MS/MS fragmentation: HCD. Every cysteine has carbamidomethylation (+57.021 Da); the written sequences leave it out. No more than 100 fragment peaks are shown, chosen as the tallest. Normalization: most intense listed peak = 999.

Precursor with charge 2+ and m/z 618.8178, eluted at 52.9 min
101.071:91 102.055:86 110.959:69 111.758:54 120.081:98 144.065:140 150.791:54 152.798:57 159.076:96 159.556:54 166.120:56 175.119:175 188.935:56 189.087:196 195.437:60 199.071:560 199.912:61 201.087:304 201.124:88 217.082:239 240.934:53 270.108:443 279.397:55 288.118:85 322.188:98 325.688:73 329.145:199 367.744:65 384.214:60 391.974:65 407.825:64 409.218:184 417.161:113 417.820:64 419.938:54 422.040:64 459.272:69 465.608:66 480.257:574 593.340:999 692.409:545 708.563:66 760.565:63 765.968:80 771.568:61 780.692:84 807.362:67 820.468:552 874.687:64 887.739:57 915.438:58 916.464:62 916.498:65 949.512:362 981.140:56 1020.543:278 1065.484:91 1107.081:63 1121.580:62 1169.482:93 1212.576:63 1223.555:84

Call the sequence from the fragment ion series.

The neutral mass is 1235.621 Da for the 2+ precursor at m/z 618.8178.

y series | from C-terminus | start H2O + H+ (19.018):
y1 175.119: +156.101 = R
y2 322.188: +147.069 = F
y3 409.218: +87.030 = S
y4 480.257: +71.039 = A
y5 593.340: +113.083 = L/I
y6 692.409: +99.069 = V
y7 820.468: +128.059 = Q
y8 949.512: +129.044 = E
y9 1020.543: +71.031 = A
y10 1121.580: +101.037 = T
What is left from the last y ion to MH+: 115.05 = D

b series | from N-terminus | start H+ (1.007):
b2 217.082: +216.075 = a gap (could be D + T, or E + S, in either order)
b3 288.118: +71.036 = A
b4 417.161: +129.043 = E
b 915.438: +498.277 = an unassigned stretch
Last b -> MH+ - H2O (whole peptide): 303.18 = a gap (could be F + R, in either order)

The spectrum matches DTAEQVIASFR, whose calculated mass is 1235.615 Da. Note that the steps do not separate L from I.

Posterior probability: 99%
Peak annotations: {"101.07": "immonium Q", "102.06": "immonium E", "120.08": "immonium F", "159.08": "internal AS", "175.12": "y1", "189.09": "a2", "199.07": "b2-H2O", "201.09": "internal AE", "217.08": "b2", "270.11": "b3-H2O", "288.12": "b3", "322.19": "y2", "329.15": "internal AEQ", "409.22": "y3", "417.16": "b4", "480.26": "y4", "593.34": "y5", "692.41": "y6", "820.47": "y7", "915.44": "b9", "949.51": "y8", "1020.54": "y9", "1121.58": "y10"}